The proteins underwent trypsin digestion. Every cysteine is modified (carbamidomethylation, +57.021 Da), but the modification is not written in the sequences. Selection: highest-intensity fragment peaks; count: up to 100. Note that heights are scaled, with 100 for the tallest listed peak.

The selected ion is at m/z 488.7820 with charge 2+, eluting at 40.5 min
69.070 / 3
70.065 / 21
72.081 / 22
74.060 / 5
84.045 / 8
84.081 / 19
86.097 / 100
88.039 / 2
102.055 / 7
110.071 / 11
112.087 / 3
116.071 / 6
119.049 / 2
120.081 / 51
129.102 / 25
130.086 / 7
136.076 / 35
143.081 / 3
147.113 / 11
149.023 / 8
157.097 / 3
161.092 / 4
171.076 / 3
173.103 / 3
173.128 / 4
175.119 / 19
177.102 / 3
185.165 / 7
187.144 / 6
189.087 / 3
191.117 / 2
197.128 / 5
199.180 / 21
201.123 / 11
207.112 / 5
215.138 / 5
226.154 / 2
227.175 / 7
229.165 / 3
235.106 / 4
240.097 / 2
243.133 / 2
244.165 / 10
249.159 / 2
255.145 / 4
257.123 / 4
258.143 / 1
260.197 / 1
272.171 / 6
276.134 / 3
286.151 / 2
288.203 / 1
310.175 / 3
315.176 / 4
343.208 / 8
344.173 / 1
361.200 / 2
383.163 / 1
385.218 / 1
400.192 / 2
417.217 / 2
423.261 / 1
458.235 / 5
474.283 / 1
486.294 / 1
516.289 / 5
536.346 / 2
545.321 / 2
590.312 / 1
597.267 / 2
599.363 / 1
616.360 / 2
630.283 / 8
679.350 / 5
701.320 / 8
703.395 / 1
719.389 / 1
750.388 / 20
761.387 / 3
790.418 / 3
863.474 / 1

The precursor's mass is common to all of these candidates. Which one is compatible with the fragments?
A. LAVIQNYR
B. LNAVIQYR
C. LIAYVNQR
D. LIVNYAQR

Candidate C.

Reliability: 0.99
Peaks accounted for: immonium L/I at 86.097, immonium Y at 136.076, immonium V at 72.081, a(2) at 199.180, y(6) at 750.388, y(1) at 175.119, immonium Q-NH3 at 84.045, b(2) at 227.175, y(5) at 679.350, y(4) at 516.289, immonium R-NH3 at 112.087, y(2)-NH3 at 286.151, y(3)-NH3 at 400.192, y(3) at 417.217, y(7) at 863.474